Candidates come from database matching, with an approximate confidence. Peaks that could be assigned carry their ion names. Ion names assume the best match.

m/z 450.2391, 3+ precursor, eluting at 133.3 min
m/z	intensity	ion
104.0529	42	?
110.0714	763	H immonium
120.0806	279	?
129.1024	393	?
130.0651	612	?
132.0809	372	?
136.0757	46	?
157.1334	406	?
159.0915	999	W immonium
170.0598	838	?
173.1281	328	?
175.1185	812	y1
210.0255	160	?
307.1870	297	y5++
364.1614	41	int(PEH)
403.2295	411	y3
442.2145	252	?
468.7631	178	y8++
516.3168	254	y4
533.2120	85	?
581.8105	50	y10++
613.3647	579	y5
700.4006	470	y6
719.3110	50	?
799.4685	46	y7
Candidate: WPEHVSPLLDR
ID confidence: almost certain
PTMs: none
Theoretical neutral mass: 1347.6935 Da
Explained intensity: 56%
Observed mass: 1347.695 Da
Order taken from the database: P2-E3, L9-D10

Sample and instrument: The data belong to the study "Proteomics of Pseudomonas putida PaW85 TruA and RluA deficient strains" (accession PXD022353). Species of origin: Pseudomonas putida KT2440. Experimental condition: strain: PaW85 (KT2440 isogenic); material: whole cells; genotype: wild type; medium: M9 glucose + casamino acids; time: mid-log phase. The protein sample was treated with trypsin for digestion. For these measurements the instrument was LTQ Orbitrap XL.